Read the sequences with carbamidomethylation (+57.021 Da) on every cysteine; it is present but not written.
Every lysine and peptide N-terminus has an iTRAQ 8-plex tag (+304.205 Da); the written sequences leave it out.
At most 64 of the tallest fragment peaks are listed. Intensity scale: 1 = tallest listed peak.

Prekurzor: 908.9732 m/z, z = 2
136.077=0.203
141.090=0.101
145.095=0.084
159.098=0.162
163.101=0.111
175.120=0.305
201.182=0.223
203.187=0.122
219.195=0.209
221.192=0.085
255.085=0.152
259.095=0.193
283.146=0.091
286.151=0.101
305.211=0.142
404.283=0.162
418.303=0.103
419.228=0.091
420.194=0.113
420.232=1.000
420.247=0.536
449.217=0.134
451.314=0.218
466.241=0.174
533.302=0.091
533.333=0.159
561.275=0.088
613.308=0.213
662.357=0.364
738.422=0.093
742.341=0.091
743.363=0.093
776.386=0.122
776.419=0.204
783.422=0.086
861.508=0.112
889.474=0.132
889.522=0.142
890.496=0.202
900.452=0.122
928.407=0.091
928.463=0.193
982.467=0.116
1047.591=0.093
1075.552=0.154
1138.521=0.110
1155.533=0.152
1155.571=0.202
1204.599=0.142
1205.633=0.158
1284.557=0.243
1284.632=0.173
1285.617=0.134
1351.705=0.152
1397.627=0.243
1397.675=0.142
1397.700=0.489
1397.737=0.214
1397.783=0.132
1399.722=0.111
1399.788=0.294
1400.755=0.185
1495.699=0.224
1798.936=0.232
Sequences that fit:
- DIENLWEFYQR (confidence 99%)
Molecular formula: C77[13C]7H121N20[15N]O24 | Precursor mass error: +12.1 ppm | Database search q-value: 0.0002 | Neutral mass: 1815.932 Da
Assignments:
| m/z | ion |
|---|---|
| 136.077 | immonium Y |
| 175.120 | y1+ |
| 286.151 | y2-NH3+ |
| 305.211 | whole tag |
| 420.232 | b1+ |
| 449.217 | y3-NH3+ |
| 466.241 | y3+ |
| 533.333 | b2+ |
| 613.308 | y4+ |
| 662.357 | b3+ |
| 742.341 | y5+ |
| 776.419 | b4+ |
| 900.452 | p-NH3++ |
| 1075.552 | b6+ |
| 1138.521 | y8-NH3+ |
| 1155.571 | y8+ |
| 1204.599 | b7+ |
| 1351.705 | b8+ |
| 1397.675 | y10+ |

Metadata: Organism(s): Arachis hypogaea. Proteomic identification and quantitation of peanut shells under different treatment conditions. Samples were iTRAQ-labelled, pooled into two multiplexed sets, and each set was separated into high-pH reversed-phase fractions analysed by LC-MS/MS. Conditions of this sample: run type: fraction series; material: shell; extract: high-pH reversed-phase peptide fraction; itraq channels: mixed treatment conditions. Enzyme: trypsin. Run on TripleTOF 5600.